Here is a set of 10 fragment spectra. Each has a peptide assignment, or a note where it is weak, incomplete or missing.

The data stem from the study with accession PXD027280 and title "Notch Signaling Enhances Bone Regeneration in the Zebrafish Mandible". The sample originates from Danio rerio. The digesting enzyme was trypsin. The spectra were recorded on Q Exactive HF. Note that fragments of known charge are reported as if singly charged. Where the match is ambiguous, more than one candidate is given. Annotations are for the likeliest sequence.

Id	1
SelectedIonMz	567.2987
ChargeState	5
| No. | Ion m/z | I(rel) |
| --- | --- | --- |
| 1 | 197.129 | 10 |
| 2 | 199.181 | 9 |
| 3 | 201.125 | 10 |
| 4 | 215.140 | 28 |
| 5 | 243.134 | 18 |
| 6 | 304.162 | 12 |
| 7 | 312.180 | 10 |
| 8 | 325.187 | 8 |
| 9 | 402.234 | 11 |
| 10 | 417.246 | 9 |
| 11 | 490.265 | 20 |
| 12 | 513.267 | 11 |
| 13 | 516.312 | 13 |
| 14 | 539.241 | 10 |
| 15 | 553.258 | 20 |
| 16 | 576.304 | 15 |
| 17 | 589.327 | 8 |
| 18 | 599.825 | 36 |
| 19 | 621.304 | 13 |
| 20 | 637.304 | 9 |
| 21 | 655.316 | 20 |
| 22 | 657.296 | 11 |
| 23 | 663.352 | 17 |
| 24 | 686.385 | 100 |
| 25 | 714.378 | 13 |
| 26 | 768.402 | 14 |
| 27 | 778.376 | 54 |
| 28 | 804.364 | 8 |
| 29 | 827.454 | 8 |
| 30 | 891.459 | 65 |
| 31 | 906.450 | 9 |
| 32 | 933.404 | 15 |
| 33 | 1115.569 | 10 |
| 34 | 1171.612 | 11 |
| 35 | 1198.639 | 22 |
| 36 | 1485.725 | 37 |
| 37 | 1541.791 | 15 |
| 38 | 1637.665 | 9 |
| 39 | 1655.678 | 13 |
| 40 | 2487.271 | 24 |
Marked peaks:
| m/z | ion |
|---|---|
| 490.265 | y4+ |
| 513.267 | internal PTEGK |
| 576.304 | b10-H2O++ |
| 589.327 | y5+ |
| 599.825 | y11++ |
| 655.316 | b6-H2O+ |
| 686.385 | y6+ |
| 768.402 | y14++ |
| 1198.639 | y11+ |
| 2487.271 | y22-NH3+ |
Candidate sequences:
* QTVQDTVHIFQHSIPTEGKPVTNQK, probability 60%

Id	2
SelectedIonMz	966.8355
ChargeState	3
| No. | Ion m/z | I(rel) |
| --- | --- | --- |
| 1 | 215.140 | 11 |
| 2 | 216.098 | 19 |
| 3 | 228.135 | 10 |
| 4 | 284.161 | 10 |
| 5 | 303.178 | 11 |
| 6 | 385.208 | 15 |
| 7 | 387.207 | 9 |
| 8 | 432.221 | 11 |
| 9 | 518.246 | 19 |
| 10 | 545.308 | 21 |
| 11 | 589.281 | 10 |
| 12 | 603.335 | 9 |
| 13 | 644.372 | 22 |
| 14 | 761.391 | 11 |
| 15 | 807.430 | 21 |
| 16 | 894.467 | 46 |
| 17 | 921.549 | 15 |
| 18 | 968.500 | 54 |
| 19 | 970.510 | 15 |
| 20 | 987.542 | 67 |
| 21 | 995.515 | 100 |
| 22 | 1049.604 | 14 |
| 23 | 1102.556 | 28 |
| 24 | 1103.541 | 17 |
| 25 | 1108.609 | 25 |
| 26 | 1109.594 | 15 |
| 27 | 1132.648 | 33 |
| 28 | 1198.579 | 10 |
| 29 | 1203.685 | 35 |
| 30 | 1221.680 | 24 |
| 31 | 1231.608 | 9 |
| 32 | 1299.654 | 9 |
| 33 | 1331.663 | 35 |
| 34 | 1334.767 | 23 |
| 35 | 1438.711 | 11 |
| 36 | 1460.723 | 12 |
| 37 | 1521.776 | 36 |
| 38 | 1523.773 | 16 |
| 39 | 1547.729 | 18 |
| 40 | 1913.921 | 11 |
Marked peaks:
| m/z | ion |
|---|---|
| 284.161 | b3-H2O+ |
| 303.178 | y2+ |
| 385.208 | b4-H2O+ |
| 432.221 | y3+ |
| 545.308 | y4+ |
| 644.372 | y5+ |
| 807.430 | y6+ |
| 894.467 | y7+ |
| 995.515 | y8+ |
| 1108.609 | y9+ |
| 1438.711 | y13+ |
Candidate sequences:
* TSITLGWVKPVYDGGSEITSYVIEQR, probability 90%
Formula: C131H204N32O42 | Bonds covered: 9 of 25 | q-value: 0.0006

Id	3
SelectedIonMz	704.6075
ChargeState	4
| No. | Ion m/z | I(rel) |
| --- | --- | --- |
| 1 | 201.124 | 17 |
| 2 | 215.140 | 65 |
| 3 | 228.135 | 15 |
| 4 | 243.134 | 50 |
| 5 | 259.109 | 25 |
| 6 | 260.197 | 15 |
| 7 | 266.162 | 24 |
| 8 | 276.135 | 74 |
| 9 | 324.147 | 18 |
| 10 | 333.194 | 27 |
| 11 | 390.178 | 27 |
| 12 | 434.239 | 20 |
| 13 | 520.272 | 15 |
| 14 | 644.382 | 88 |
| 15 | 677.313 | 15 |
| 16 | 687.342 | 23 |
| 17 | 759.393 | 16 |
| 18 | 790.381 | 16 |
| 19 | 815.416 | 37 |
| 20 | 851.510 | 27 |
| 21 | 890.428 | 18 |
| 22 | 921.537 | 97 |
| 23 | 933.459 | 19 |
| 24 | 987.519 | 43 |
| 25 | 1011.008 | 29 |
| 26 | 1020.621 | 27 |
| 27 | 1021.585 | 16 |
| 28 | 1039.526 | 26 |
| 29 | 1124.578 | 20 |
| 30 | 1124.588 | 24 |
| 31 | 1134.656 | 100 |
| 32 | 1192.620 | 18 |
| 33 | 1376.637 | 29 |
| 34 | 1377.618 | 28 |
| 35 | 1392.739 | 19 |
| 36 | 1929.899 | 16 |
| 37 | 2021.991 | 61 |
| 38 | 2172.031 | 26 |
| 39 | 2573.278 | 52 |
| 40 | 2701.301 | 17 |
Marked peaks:
| m/z | ion |
|---|---|
| 215.140 | a2+ |
| 243.134 | b2+ |
| 333.194 | y2+ |
| 434.239 | y3+ |
| 644.382 | y5+ |
| 759.393 | y6+ |
| 890.428 | b23+++ |
| 987.519 | y8+ |
| 1011.008 | y18++ |
| 1124.578 | y9+ |
| 2172.031 | b19+ |
| 2573.278 | y22+ |
Candidate sequences:
* IETWHKPDTGALENVHDLDPITWK, probability 90%
Formula: C128H191N33O39 | Bonds covered: 9 of 23 | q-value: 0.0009

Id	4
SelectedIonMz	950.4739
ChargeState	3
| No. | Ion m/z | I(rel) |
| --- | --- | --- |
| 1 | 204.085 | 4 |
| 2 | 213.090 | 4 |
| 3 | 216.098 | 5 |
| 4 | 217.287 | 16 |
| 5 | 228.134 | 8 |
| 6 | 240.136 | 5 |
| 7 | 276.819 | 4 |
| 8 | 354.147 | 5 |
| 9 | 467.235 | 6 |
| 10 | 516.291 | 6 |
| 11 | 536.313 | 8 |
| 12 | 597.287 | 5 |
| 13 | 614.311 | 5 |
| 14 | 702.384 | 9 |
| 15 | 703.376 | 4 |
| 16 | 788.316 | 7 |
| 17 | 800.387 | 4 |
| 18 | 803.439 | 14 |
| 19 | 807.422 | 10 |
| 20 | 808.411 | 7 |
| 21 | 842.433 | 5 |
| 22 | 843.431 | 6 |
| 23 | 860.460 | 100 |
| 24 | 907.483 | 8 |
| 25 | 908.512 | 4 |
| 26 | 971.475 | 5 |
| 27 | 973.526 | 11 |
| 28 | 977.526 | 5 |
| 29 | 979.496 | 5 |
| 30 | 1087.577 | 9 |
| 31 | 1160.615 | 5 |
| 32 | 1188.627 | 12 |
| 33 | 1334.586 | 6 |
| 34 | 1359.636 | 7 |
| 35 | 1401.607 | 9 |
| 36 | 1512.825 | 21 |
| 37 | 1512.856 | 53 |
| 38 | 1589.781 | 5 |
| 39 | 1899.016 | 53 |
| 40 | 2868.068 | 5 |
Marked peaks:
| m/z | ion |
|---|---|
| 216.098 | internal TN |
| 228.134 | internal NL |
| 240.136 | b3-H2O+ |
| 516.291 | y4+ |
| 597.287 | b6-NH3+ |
| 614.311 | b6+ |
| 702.384 | y6+ |
| 803.439 | y7+ |
| 842.433 | y8-H2O+ |
| 843.431 | b8+ |
| 860.460 | y8+ |
| 971.475 | b9+ |
| 973.526 | y9+ |
| 1087.577 | y10+ |
| 1188.627 | y11+ |
| 1359.636 | y24-H2O++ |
| 1401.607 | b12+ |
Candidate sequences:
* LGSENLTQQWEDFLTNIGTSVQNVR, probability 90%
Formula: C123H193N35O43 | Bonds covered: 11 of 24 | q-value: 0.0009

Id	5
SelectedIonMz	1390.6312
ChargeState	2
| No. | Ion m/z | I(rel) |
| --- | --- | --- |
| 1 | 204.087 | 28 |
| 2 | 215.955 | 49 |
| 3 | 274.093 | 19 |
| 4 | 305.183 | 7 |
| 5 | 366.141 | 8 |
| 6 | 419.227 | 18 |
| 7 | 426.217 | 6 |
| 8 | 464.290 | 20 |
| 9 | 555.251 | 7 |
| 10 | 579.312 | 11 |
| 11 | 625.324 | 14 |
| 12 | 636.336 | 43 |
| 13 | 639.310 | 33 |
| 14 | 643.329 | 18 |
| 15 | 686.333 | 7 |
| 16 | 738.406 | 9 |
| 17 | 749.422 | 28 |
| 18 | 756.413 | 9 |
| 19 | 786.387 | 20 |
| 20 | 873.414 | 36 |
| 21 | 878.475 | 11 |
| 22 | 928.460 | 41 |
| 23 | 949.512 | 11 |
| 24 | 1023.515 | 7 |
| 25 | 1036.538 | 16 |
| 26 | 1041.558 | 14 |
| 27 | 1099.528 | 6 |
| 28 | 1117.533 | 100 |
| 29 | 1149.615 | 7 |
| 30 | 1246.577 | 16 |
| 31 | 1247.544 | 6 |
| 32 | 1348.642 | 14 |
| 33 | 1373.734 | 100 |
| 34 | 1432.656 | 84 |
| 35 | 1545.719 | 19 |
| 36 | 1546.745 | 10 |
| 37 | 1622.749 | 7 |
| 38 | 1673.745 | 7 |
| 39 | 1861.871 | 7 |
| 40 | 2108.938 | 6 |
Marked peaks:
| m/z | ion |
|---|---|
| 305.183 | y3+ |
| 419.227 | y5+ |
| 426.217 | b4-H2O+ |
| 639.310 | y7+ |
| 786.387 | y8+ |
| 873.414 | y9+ |
| 1099.528 | y11-H2O+ |
| 1117.533 | y11+ |
| 1246.577 | y12+ |
| 1348.642 | b12+ |
| 1432.656 | y14+ |
| 1545.719 | y15+ |
| 1861.871 | y18+ |
| 2108.938 | y20+ |
Candidate sequences:
* IGWSLDSC[+57.0215]STQLGEEPFSFGYGGTGK, probability 90%
Formula: C123H178N30O42S | Bonds covered: 11 of 25 | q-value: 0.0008

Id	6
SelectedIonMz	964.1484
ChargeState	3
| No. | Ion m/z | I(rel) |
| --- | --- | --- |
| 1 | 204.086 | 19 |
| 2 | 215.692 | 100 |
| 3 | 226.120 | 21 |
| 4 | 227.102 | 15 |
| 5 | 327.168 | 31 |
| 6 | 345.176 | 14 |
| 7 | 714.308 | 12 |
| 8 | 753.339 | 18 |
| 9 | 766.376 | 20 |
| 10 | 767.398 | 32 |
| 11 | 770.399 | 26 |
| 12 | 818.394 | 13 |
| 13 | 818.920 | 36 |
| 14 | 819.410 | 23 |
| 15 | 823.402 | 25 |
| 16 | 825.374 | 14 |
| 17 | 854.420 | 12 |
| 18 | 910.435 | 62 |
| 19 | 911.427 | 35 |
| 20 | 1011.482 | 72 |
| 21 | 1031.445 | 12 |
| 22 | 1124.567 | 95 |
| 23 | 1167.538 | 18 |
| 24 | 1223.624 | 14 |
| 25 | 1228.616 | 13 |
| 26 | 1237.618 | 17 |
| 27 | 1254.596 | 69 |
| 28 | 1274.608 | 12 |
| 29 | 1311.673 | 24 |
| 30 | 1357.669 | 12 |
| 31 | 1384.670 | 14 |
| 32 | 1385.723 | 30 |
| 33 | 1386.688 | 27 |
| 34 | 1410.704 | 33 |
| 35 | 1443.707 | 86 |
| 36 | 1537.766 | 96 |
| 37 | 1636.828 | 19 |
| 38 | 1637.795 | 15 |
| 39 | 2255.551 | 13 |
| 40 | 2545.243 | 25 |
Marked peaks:
| m/z | ion |
|---|---|
| 327.168 | b3-H2O+ |
| 345.176 | b3+ |
| 766.376 | y6+ |
| 770.399 | y14++ |
| 818.920 | y15++ |
| 823.402 | y7+ |
| 854.420 | y16++ |
| 910.435 | y8+ |
| 1011.482 | y9+ |
| 1124.567 | y10+ |
| 1223.624 | y11+ |
| 1254.596 | b12+ |
| 1636.828 | y15+ |
Candidate sequences:
* SKEPVQEDAAQAPQTSVLTSGPHDLER, probability 90%
Formula: C121H196N36O46 | Bonds covered: 10 of 26 | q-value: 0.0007

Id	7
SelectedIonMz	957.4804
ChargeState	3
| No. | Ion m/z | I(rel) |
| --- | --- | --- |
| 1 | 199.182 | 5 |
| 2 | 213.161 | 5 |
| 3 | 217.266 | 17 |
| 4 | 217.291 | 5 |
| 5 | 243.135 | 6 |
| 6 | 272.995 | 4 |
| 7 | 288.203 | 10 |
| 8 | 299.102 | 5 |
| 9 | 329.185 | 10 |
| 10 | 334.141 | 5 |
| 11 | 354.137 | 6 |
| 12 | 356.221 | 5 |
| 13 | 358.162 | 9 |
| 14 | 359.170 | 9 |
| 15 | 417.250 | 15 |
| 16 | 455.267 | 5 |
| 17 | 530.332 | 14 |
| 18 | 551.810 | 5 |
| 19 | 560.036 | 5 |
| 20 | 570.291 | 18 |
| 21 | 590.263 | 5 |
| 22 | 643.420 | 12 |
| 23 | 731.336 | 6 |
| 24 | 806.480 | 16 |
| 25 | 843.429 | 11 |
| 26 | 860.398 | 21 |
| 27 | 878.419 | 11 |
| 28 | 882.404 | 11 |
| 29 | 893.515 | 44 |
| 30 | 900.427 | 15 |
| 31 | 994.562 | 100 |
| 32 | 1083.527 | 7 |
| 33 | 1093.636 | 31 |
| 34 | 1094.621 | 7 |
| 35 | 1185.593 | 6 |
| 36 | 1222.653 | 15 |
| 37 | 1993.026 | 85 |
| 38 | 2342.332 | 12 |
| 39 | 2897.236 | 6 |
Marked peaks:
| m/z | ion |
|---|---|
| 243.135 | internal IE |
| 288.203 | y2+ |
| 329.185 | internal GATV |
| 356.221 | internal IIE |
| 359.170 | b4-H2O+ |
| 417.250 | y3+ |
| 455.267 | internal PPLF |
| 530.332 | y4+ |
| 570.291 | internal PPLFD |
| 643.420 | y5+ |
| 806.480 | y6+ |
| 843.429 | y15++ |
| 860.398 | b8-H2O+ |
| 878.419 | b8+ |
| 893.515 | y7+ |
| 994.562 | y8+ |
| 1093.636 | y9+ |
| 1185.593 | b11+ |
| 1222.653 | y10+ |
| 1993.026 | y18+ |
Candidate sequences:
* FGATVSWEPPLFDGGSEVTSYIIELR, probability 90%
Formula: C133H196N30O41 | Bonds covered: 11 of 25 | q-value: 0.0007

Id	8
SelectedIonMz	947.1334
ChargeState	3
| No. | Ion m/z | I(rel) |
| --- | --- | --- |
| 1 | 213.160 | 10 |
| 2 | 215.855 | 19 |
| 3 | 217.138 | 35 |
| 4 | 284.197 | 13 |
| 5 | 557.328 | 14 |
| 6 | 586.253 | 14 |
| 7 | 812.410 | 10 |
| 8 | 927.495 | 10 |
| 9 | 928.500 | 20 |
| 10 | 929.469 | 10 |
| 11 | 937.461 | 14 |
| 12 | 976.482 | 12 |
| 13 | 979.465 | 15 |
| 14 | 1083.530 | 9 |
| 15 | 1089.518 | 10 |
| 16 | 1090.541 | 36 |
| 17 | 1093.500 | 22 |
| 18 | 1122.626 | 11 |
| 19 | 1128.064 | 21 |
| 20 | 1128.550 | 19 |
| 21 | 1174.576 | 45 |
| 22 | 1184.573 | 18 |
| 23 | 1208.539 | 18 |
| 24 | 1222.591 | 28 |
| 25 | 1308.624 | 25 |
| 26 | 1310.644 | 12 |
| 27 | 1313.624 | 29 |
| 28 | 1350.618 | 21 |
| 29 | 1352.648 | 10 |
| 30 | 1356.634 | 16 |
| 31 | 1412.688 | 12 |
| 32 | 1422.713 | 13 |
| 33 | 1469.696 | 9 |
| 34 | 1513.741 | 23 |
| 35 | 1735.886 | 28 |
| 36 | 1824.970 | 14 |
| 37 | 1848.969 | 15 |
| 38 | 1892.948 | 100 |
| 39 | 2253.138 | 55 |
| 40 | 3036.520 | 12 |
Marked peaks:
| m/z | ion |
|---|---|
| 217.138 | a2+ |
| 1422.713 | y13+ |
| 1513.741 | b14-NH3+ |
| 1735.886 | y16+ |
| 1848.969 | y17+ |
| 2253.138 | y20+ |
Candidate sequences:
* MIGGNNPC[+57.0215]FIIAEIGQNHQGDIEIAK, probability 60%

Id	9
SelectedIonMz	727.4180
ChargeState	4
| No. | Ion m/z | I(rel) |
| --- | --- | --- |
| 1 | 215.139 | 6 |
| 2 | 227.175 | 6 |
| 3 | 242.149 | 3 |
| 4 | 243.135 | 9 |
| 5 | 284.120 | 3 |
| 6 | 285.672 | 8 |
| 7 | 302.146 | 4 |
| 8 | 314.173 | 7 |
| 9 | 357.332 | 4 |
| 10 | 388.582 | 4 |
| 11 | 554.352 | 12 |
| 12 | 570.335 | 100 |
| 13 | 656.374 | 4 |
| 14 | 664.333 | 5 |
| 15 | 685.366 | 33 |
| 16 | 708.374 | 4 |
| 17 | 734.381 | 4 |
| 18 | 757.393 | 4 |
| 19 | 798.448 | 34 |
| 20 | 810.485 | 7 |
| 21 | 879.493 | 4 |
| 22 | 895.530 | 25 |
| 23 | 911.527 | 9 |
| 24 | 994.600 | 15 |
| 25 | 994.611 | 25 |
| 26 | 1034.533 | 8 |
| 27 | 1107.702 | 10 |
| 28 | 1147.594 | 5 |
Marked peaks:
| m/z | ion |
|---|---|
| 215.139 | internal LE-CO |
| 227.175 | internal IL |
| 243.135 | internal LE |
| 285.672 | y5++ |
| 314.173 | internal LEA |
| 554.352 | b11++ |
| 570.335 | y5+ |
| 685.366 | y6+ |
| 798.448 | y7+ |
| 810.485 | b16++ |
| 895.530 | b9+ |
| 911.527 | y8+ |
| 994.600 | b10+ |
| 1107.702 | b11+ |
Candidate sequences:
* GILRPGTSLVLLEAQAATGFIIDPIANR, probability 90%
Formula: C131H220N36O38 | Bonds covered: 8 of 27 | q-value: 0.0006

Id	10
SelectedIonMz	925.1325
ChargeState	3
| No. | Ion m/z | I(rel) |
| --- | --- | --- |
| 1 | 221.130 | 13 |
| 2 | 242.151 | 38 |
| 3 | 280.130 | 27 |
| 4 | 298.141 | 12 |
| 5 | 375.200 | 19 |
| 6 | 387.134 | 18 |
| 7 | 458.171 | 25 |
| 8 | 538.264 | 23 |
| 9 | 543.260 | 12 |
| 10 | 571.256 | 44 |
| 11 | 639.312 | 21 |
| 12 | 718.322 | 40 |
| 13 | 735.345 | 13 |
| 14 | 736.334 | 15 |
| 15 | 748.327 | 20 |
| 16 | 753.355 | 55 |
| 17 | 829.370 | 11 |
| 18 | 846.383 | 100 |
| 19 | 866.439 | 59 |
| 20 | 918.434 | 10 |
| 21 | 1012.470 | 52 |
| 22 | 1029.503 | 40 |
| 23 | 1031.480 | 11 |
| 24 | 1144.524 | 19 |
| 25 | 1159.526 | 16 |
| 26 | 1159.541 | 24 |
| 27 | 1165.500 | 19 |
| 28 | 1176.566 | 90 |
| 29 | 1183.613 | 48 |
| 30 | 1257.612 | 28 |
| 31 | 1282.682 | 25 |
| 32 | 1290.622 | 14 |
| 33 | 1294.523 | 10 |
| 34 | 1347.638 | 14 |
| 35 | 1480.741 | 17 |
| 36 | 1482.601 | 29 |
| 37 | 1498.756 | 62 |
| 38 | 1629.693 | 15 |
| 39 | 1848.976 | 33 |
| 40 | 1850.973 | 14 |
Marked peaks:
| m/z | ion |
|---|---|
| 242.151 | b2+ |
| 375.200 | y3+ |
| 538.264 | y4+ |
| 639.312 | y5+ |
| 735.345 | y6-H2O+ |
| 736.334 | y6-NH3+ |
| 753.355 | y6+ |
| 866.439 | y7+ |
| 1012.470 | y8-NH3+ |
| 1029.503 | y8+ |
| 1159.541 | y9-NH3+ |
| 1176.566 | y9+ |
| 1183.613 | b11+ |
| 1282.682 | b12+ |
| 1480.741 | b14-H2O+ |
| 1498.756 | b14+ |
Candidate sequences:
* LQIGLAHYATDVTDVFYLNTYNNK, probability 90%
Formula: C127H189N31O39 | Bonds covered: 11 of 23 | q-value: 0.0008